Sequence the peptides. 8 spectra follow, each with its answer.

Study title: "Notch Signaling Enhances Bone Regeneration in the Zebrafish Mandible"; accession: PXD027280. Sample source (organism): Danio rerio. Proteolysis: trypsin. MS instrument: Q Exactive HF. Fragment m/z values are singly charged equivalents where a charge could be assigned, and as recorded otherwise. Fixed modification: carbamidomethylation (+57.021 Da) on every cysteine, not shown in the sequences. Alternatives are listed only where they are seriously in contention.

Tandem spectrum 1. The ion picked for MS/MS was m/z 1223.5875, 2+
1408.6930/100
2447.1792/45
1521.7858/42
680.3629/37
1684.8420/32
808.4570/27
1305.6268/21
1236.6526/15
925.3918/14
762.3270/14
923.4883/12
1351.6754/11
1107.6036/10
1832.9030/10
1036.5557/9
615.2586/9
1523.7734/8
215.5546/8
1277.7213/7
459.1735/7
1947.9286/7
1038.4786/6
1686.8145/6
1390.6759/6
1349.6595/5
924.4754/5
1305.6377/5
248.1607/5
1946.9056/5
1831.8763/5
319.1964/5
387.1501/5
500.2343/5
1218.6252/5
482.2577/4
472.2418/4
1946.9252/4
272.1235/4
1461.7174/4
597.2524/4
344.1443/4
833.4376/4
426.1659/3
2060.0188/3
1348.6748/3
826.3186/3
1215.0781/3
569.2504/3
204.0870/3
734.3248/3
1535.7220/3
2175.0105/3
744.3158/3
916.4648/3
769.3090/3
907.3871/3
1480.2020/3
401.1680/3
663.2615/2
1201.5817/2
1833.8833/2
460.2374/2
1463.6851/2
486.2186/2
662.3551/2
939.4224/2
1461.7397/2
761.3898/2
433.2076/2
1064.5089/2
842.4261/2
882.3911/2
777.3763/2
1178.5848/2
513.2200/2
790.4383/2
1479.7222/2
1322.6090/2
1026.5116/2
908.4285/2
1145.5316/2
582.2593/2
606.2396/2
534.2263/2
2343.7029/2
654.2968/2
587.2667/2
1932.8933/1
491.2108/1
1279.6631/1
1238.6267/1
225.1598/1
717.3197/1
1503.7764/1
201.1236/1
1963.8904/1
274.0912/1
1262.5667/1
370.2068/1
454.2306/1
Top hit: GVDDLDFYIGDEAIDKPTYATK, probability 99%
Protein: Actin-related protein 3 (actr3, Q6PUQ3)
Residues: 54-75
Organism: Danio rerio
Precursor neutral mass: 2445.160 Da
Fragment annotation:
m/z 248.1607: y2
m/z 319.1964: y3
m/z 482.2577: y4
m/z 680.3629: y6
m/z 808.4570: y7
m/z 923.4883: y8
m/z 1036.5557: y9
m/z 1107.6036: y10
m/z 1236.6526: y11
m/z 1351.6754: y12
m/z 1408.6930: y13
m/z 1521.7858: y14
m/z 761.3898: y14²⁺
m/z 1684.8420: y15
m/z 1831.8763: y16
m/z 916.4648: y16²⁺
m/z 1946.9252: y17
m/z 2060.0188: y18
m/z 2175.0105: y19
m/z 1145.5316: y20²⁺
m/z 272.1235: b3
m/z 387.1501: b4
m/z 500.2343: b5
m/z 615.2586: b6
m/z 762.3270: b7
m/z 925.3918: b8
m/z 1038.4786: b9
m/z 1064.5089: b19²⁺
m/z 662.3551: y6-H2O
m/z 790.4383: y7-H2O
m/z 1218.6252: y11-H2O
m/z 1390.6759: y13-H2O
m/z 1503.7764: y14-H2O
m/z 597.2524: b6-H2O
m/z 744.3158: b7-H2O
m/z 907.3871: b8-H2O
m/z 1946.9056: b18-H2O
m/z 472.2418: a5
m/z 587.2667: a6
m/z 1215.0781: parent-NH3²⁺
m/z 344.1443: internal DDL
m/z 426.1659: internal DFY
m/z 433.2076: internal PTYA
m/z 459.1735: internal DDLD
m/z 491.2108: internal DLDF
m/z 1947.9286: y17 M+1

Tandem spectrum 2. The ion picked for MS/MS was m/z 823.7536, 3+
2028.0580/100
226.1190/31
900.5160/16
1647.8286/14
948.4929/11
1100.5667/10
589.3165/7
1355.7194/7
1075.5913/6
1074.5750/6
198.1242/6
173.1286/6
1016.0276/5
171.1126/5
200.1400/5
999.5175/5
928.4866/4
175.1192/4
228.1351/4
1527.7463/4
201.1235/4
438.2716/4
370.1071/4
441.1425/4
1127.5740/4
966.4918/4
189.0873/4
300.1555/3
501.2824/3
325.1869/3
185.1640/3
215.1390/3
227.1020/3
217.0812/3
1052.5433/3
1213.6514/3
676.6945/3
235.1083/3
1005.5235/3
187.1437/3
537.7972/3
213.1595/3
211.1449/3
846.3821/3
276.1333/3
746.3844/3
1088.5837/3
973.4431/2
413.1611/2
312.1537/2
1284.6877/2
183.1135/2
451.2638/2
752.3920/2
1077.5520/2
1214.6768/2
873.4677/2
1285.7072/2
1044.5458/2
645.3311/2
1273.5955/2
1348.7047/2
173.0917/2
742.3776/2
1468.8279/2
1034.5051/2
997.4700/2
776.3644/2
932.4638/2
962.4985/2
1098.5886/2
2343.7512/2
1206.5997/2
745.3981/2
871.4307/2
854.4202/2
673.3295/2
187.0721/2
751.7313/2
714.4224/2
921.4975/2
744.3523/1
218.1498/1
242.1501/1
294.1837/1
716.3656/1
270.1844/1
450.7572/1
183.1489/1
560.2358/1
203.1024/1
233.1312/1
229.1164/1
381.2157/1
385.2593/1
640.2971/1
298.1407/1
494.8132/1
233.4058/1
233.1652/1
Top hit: SEPQPGEEFLAALTAGDRVPWAK, probability 99%
Protein: carnitine O-palmitoyltransferase (cpt1ab, A0A8M9PEG9)
Residues: 372-394
Organism: Danio rerio
Precursor neutral mass: 2468.239 Da
Fragment annotation:
m/z 218.1498: y2
m/z 501.2824: y4
m/z 928.4866: y8
m/z 999.5175: y9
m/z 1100.5667: y10
m/z 1213.6514: y11
m/z 1284.6877: y12
m/z 1355.7194: y13
m/z 1468.8279: y14
m/z 2028.0580: y19
m/z 217.0812: b2
m/z 201.1235: y2-NH3
m/z 1005.5235: y19-H2O²⁺
m/z 189.0873: a2
m/z 413.1611: internal PGEE

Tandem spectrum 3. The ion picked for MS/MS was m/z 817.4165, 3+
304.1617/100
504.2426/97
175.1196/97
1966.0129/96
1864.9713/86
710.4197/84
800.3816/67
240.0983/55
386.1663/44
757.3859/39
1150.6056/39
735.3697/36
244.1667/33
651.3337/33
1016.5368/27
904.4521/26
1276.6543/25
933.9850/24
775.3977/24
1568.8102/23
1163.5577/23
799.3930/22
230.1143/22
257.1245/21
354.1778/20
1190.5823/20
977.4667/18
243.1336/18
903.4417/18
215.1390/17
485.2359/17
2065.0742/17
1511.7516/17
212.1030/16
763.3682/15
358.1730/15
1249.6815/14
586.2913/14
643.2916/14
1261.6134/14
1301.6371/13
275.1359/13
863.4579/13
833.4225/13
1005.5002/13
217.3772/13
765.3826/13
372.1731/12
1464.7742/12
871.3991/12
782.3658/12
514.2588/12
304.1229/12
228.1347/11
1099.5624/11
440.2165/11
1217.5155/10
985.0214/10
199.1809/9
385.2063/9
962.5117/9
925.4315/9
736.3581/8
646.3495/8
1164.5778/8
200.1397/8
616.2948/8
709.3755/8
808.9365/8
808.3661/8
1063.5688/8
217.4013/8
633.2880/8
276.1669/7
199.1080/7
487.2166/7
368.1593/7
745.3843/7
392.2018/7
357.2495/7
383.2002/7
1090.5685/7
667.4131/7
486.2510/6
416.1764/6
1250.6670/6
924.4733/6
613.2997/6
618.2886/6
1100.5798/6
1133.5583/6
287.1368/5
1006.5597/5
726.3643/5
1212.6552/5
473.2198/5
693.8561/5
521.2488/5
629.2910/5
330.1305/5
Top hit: [Acetyl]-SQQVTPTTTSQVSTVKPAQYEK, probability 90%
Protein: Calpastatin (cast, A0A8M3ALB2)
Residues: 36-57
Organism: Danio rerio
Precursor neutral mass: 2449.228 Da
Fragment annotation:
m/z 735.3697: y6
m/z 863.4579: y7
m/z 962.5117: y8
m/z 1063.5688: y9
m/z 1150.6056: y10
m/z 1249.6815: y11
m/z 1464.7742: y13
m/z 1864.9713: y17
m/z 1966.0129: y18
m/z 2065.0742: y19
m/z 386.1663: b3
m/z 485.2359: b4
m/z 586.2913: b5
m/z 275.1359: y4-H2O²⁺
m/z 924.4733: y17-NH3²⁺
m/z 240.0983: b2-H2O
m/z 368.1593: b3-H2O
m/z 933.9850: b18-NH3²⁺
m/z 230.1143: a2
m/z 358.1730: a3
m/z 616.2948: internal PTTTSQ

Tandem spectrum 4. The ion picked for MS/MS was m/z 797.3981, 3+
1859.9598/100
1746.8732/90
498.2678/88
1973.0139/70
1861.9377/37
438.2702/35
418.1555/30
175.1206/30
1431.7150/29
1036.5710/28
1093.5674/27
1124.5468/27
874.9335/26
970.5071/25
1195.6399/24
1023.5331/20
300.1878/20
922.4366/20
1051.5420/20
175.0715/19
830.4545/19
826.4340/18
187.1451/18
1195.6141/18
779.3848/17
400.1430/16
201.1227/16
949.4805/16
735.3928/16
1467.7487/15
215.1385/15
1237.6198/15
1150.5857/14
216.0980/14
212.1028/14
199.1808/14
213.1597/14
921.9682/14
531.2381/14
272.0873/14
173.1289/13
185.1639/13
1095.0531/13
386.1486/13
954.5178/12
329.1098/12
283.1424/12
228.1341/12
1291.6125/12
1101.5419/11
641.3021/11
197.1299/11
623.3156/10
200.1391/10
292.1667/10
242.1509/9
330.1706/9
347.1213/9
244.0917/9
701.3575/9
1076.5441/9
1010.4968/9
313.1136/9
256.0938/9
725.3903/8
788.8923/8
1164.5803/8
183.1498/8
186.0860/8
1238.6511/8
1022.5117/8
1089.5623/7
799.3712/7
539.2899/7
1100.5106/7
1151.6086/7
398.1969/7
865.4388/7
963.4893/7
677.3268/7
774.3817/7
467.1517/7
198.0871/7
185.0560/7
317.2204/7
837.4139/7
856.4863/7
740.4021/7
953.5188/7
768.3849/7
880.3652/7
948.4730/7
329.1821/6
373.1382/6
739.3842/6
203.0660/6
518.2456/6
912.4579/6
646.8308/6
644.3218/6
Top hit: DSSGAILSLDGHLNLENTDYKK, probability 99%
Protein: Bifunctional glutamate/proline--tRNA ligase (eprs1, A0A8M3ARK1)
Residues: 588-609
Organism: Danio rerio
Precursor neutral mass: 2389.172 Da
Fragment annotation:
m/z 438.2702: y3
m/z 768.3849: y6
m/z 1010.4968: y8
m/z 1124.5468: y9
m/z 1237.6198: y10
m/z 1431.7150: y12
m/z 1746.8732: y15
m/z 1859.9598: y16
m/z 1973.0139: y17
m/z 203.0660: b2
m/z 347.1213: b4
m/z 418.1555: b5
m/z 531.2381: b6
m/z 644.3218: b7
m/z 865.4388: y15-NH3²⁺
m/z 921.9682: y16-NH3²⁺
m/z 185.0560: b2-H2O
m/z 272.0873: b3-H2O
m/z 329.1098: b4-H2O
m/z 400.1430: b5-H2O
m/z 826.4340: b9-H2O
m/z 175.0715: a2
m/z 198.0871: internal SGA-H2O
m/z 216.0980: internal SGA
m/z 242.1509: internal GAI
m/z 329.1821: internal SGAI

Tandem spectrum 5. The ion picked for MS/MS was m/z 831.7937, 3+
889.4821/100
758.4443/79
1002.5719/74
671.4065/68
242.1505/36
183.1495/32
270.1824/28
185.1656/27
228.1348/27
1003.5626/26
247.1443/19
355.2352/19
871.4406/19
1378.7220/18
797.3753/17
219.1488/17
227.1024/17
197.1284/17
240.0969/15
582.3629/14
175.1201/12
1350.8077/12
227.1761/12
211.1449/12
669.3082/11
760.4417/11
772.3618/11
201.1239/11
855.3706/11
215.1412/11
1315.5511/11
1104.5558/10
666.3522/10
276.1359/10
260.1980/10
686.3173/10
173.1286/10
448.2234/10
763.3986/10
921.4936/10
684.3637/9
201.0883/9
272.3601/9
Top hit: LQLLNPELEAEQILMSPNSLLK, probability 90%
Protein: Nuclear pore membrane glycoprotein 210 (nup210, F1QC46)
Residues: 1276-1297
Organism: Danio rerio
Precursor neutral mass: 2492.359 Da
Fragment annotation:
m/z 260.1980: y2
m/z 671.4065: y6
m/z 758.4443: y7
m/z 889.4821: y8
m/z 1002.5719: y9
m/z 242.1505: b2
m/z 355.2352: b3
m/z 582.3629: b5
m/z 1378.7220: b12
m/z 173.1286: internal SL-CO
m/z 201.0883: internal EA
m/z 201.1239: internal SL
m/z 227.1024: internal PE
m/z 227.1761: internal LL
m/z 228.1348: internal LN
m/z 669.3082: internal PELEAE

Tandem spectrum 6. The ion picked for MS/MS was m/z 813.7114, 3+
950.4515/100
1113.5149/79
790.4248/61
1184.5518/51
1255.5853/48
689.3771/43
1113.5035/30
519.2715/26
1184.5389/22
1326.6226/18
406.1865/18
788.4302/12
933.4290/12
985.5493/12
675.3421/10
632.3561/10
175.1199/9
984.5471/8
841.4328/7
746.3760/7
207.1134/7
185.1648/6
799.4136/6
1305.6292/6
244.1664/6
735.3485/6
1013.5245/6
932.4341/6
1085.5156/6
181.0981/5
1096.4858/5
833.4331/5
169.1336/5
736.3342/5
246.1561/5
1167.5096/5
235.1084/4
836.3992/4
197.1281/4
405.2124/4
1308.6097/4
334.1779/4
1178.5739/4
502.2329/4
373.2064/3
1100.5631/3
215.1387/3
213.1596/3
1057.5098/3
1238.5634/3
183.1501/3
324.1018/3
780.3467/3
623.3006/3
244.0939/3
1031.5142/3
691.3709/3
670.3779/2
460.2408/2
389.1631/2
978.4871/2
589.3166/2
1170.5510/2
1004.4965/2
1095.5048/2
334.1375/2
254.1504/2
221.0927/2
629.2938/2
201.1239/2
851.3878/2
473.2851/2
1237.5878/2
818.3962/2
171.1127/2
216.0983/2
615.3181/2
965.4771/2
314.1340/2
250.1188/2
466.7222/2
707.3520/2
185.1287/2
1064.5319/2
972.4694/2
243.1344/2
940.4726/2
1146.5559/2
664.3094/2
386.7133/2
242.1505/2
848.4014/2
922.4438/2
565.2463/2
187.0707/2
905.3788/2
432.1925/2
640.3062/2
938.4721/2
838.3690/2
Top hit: YGIACGLTNYAAAYCTGLLCAR, probability 99%
Protein: Large ribosomal subunit protein uL18 (rpl5a, Q7ZUI0)
Residues: 86-107
Organism: Danio rerio
Precursor neutral mass: 2438.112 Da
Fragment annotation:
m/z 175.1199: y1
m/z 246.1561: y2
m/z 406.1865: y3
m/z 519.2715: y4
m/z 632.3561: y5
m/z 689.3771: y6
m/z 790.4248: y7
m/z 1113.5149: y9
m/z 1184.5518: y10
m/z 221.0927: b2
m/z 334.1779: b3
m/z 405.2124: b4
m/z 565.2463: b5
m/z 735.3485: b7
m/z 836.3992: b8
m/z 950.4515: b9
m/z 1113.5035: b10
m/z 1184.5389: b11
m/z 1255.5853: b12
m/z 1326.6226: b13
m/z 389.1631: y3-NH3
m/z 386.7133: y7-H2O²⁺
m/z 466.7222: y8-H2O²⁺
m/z 736.3342: y13-H2O²⁺
m/z 818.3962: b8-H2O
m/z 932.4341: b9-H2O
m/z 933.4290: b9-NH3
m/z 1095.5048: b10-H2O
m/z 1096.4858: b10-NH3
m/z 1167.5096: b11-NH3
m/z 1237.5878: b12-H2O
m/z 1238.5634: b12-NH3
m/z 1308.6097: b13-H2O
m/z 707.3520: a7
m/z 922.4438: a9
m/z 1085.5156: a10
m/z 171.1127: internal GI
m/z 185.1287: internal IA
m/z 197.1281: internal LT-H2O
m/z 207.1134: internal YA-CO
m/z 215.1387: internal LT
m/z 216.0983: internal TN
m/z 235.1084: internal YA
m/z 242.1505: internal GIA
m/z 324.1018: internal YC
m/z 432.1925: internal CGLT

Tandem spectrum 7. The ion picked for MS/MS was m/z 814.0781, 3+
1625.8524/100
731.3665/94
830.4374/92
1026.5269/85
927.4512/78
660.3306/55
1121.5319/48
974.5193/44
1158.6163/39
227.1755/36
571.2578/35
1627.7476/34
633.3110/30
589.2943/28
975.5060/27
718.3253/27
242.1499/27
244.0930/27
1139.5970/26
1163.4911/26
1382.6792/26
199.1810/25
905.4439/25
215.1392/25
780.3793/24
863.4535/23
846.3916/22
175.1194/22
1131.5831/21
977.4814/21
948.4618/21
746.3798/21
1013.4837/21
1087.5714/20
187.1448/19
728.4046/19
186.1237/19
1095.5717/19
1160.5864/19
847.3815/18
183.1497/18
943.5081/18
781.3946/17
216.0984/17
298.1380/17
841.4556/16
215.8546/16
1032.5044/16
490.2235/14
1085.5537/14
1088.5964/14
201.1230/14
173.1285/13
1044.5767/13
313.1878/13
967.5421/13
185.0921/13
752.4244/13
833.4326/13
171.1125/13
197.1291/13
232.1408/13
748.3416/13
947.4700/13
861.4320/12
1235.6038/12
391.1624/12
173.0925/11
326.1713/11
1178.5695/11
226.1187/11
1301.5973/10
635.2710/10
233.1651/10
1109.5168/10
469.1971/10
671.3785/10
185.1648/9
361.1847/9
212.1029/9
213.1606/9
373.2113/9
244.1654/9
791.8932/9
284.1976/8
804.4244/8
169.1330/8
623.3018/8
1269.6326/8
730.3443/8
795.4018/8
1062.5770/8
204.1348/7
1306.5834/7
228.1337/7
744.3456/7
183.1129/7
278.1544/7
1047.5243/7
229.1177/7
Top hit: FGVGKPPLDCTELVFFCQLGR, probability 90%
Protein: Si:dkey-34l15.1 (tstd1, F1R2Q8)
Residues: 64-84
Organism: Danio rerio
Precursor neutral mass: 2439.212 Da
Fragment annotation:
m/z 175.1194: y1
m/z 232.1408: y2
m/z 633.3110: y5
m/z 780.3793: y6
m/z 927.4512: y7
m/z 1026.5269: y8
m/z 1139.5970: y9
m/z 361.1847: b4
m/z 1301.5973: b12
m/z 1627.7476: y13-NH3

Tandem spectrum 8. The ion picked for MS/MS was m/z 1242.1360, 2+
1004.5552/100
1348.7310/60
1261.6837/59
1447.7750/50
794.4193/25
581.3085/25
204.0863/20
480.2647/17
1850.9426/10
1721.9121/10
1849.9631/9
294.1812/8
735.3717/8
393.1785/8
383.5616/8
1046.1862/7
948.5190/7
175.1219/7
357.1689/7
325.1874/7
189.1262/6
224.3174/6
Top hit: GSFTQLECLVSGSLPINVTWFK, probability 90%
Protein: Titin isoform X1 (ttn.2, A0AC58GHF7)
Residues: 5786-5807
Organism: Danio rerio
Precursor neutral mass: 2482.257 Da
Fragment annotation:
m/z 294.1812: y2
m/z 480.2647: y3
m/z 581.3085: y4
m/z 794.4193: y6
m/z 1004.5552: y8
m/z 1261.6837: y11
m/z 1348.7310: y12
m/z 1447.7750: y13
m/z 1849.9631: y16
m/z 393.1785: b4
m/z 325.1874: internal PIN